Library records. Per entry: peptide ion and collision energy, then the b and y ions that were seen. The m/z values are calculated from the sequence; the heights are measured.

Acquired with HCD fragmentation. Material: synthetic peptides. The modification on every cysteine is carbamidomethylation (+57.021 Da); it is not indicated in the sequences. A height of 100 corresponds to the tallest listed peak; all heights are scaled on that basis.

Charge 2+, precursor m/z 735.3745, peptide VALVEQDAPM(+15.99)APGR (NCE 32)
171.113	51	b2
175.119	4	y1
232.140	3	y2
284.197	100	b3
329.193	44	y3
358.181	2	y7^2
383.265	13	b4
400.230	15	y4
479.724	3	y9^2
512.308	5	b5
544.245	2	y10^2
547.266	4	y5
640.366	2	b6
644.318	73	y6
715.356	49	y7
755.393	3	b7
826.430	2	b8
830.383	38	y8
958.441	36	y9
1087.484	60	y10
1186.552	18	y11
1299.636	3	y12

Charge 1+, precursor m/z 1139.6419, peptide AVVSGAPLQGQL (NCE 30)
171.113	2	b2
260.160	4	y2
270.181	2	b3
317.182	2	y3
414.235	5	b5
445.241	12	y4
485.272	16	b6
558.325	2	y5
582.325	5	b7
655.377	100	y6
695.409	6	b8
726.414	6	y7
823.467	5	b9
870.468	2	y9
880.489	3	b10
1008.547	2	b11

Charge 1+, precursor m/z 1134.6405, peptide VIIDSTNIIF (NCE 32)
213.160	66	b2
326.244	19	b3
441.271	35	b4
629.350	18	b6
743.393	69	b7
856.477	100	b8

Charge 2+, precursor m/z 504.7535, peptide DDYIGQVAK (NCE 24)
147.113	4	y1
218.150	6	y2
231.061	20	b2
317.218	4	y3
389.727	13	y7^2
394.124	41	b3
445.277	3	y4
502.298	100	y5
507.209	5	b4
615.382	54	y6
778.446	26	y7
791.357	1	b7

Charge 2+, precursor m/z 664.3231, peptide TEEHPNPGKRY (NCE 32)
231.098	5	b2
416.227	4	y7^2
484.757	18	y8^2
497.199	21	b4
549.278	9	y9^2
573.786	3	b10^2
613.799	4	y10^2
620.352	17	y5
708.295	6	b6
734.394	4	y6
831.447	100	y7
968.506	5	y8

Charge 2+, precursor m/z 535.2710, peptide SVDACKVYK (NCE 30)
147.113	11	y1
187.108	30	b2
302.135	15	b3
310.176	11	y2
373.172	2	b4
384.707	5	y6^2
409.245	5	y3
442.221	31	y7^2
491.755	10	y8^2
533.202	2	b5
537.340	5	y4
661.297	2	b6
697.370	12	y5
760.366	14	b7
768.407	20	y6
883.434	100	y7
923.429	6	b8

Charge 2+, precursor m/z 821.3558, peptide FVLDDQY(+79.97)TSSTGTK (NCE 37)
147.113	14	y1
247.144	100	b2
248.160	12	y2
305.182	38	y3
360.228	4	b3
406.230	45	y4
475.255	11	b4
493.262	46	y5
526.718	3	y9^2
580.294	56	y6
590.282	2	b5
681.341	62	y7
924.371	42	y8
1052.430	10	y9
1149.450	5	b9
1167.457	20	y10
1282.484	28	y11
1395.568	14	y12

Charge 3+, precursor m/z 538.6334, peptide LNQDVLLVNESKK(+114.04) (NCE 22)
228.134	17	b2
261.156	9	y1
303.166	2	y4^2
356.193	5	b3
360.188	30	y5^2
389.251	4	y2
409.722	35	y6^2
466.264	15	y7^2
471.220	5	b4
476.283	33	y3
522.806	13	y8^2
570.288	25	b5
572.340	5	y9^2
605.325	30	y4
629.854	8	y10^2
683.372	55	b6
693.883	30	y11^2
719.368	100	y5
750.904	28	y12^2
796.456	52	b7
818.437	27	y6
895.525	8	b8
931.521	6	y7
1044.605	1	y8

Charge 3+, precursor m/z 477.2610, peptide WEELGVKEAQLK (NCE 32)
147.113	73	y1
260.197	40	y2
316.129	14	b2
358.719	30	y6^2
388.255	8	y3
408.253	8	y7^2
436.764	43	y8^2
445.172	3	b3
459.293	35	y4
493.306	68	y9^2
521.764	3	b9^2
557.827	44	y10^2
588.335	65	y5
622.348	100	y11^2
716.430	51	y6
815.499	8	y7
872.520	32	y8
985.604	10	y9

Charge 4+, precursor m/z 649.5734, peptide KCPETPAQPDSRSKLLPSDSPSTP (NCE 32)
116.071	100	y1
217.118	9	y2
289.133	22	b2
357.168	2	b6^2
392.687	2	b7^2
401.203	2	y4
456.716	1	b8^2
515.228	2	b4
616.276	8	b5
703.353	2	b19^3
732.364	3	b20^3
784.366	5	b7
793.725	2	b22^3
827.408	2	b23^3
848.428	1	b15^2
904.970	5	b16^2
906.460	1	y17^2
912.424	3	b8
1098.042	3	b20^2
1124.504	1	b10

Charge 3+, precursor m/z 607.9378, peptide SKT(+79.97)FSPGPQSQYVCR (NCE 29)
175.119	13	y1
216.134	25	b2
335.150	22	y2
397.148	4	b3
434.218	35	y3
441.691	3	b8^2
505.721	4	b9^2
519.245	37	y8^2
547.756	5	y9^2
549.237	5	b10^2
596.282	57	y10^2
597.281	87	y4
631.249	22	b5
639.798	11	y11^2
725.340	39	y5
785.323	34	b7
812.372	100	y6
940.431	18	y7
1010.434	8	b9
1037.483	7	y8
1094.505	5	y9

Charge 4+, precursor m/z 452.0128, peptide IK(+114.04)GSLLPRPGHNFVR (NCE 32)
175.119	8	y1
274.187	5	y2
336.682	2	y5^2
356.229	2	b2
360.533	2	y9^3
398.228	2	y10^3
413.720	3	y7^2
421.256	8	y3
462.265	1	b12^3
491.770	2	y8^2
500.283	5	b4
535.299	15	y4
540.297	100	y9^2
564.653	4	y14^3
567.343	6	b10^2
596.839	20	y10^2
613.367	11	b5
635.873	2	b11^2
653.381	14	y11^2
696.897	12	y12^2
725.407	29	y13^2
826.432	11	y7

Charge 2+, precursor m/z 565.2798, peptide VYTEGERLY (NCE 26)
182.081	9	y1
263.139	38	b2
295.165	2	y2
364.187	9	b3
418.201	1	b7^2
434.214	11	y7^2
451.266	5	y3
474.743	1	b8^2
493.229	2	b4
515.746	8	y8^2
580.309	3	y4
637.330	31	y5
766.373	24	y6
835.394	2	b7
867.421	100	y7
948.479	3	b8
1030.484	12	y8